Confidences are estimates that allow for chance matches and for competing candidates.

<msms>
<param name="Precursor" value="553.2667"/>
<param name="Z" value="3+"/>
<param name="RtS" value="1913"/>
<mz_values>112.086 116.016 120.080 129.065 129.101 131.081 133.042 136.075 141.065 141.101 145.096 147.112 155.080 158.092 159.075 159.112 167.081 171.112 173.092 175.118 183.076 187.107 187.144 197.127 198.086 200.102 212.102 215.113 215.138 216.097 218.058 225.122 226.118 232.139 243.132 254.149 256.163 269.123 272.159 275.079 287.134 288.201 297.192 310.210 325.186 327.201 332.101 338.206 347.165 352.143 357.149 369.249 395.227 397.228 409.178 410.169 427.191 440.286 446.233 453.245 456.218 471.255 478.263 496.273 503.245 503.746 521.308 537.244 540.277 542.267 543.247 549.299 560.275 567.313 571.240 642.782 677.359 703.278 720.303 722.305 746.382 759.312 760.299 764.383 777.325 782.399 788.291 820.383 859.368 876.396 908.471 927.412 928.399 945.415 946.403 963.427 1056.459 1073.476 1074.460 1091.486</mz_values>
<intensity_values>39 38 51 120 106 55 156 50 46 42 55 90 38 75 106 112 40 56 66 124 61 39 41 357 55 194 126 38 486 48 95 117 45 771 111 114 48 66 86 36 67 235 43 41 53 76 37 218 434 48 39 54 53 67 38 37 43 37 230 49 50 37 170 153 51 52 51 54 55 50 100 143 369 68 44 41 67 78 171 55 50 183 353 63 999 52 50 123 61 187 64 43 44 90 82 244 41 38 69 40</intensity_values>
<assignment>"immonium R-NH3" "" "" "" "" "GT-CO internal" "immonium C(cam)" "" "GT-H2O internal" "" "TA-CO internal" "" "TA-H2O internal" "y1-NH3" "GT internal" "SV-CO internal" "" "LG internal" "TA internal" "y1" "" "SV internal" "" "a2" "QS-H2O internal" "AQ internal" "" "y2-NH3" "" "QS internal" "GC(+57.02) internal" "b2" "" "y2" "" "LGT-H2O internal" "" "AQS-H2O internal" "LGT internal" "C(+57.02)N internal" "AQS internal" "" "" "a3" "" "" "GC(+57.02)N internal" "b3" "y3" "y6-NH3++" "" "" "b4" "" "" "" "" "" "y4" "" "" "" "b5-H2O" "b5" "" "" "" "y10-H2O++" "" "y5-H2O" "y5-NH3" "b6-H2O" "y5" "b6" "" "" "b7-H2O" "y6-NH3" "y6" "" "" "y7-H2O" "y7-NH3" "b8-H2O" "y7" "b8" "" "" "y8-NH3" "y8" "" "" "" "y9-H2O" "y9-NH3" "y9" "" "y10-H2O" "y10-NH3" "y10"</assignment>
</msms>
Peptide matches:
* (-18.01)-EILGTAQSVGC(+57.02)NVDGR - 70%
Measured neutral mass: 1656.778 Da

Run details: The sample was sourced from Homo sapiens. Conditions of this sample: strain: A549; material: cell lysate immunoprecipitate; extract: anti-FLAG immunoprecipitation. Proteins were proteolysed with trypsin. Tandem mass spectra were obtained on Orbitrap Exploris 480 by means of HCD fragmentation.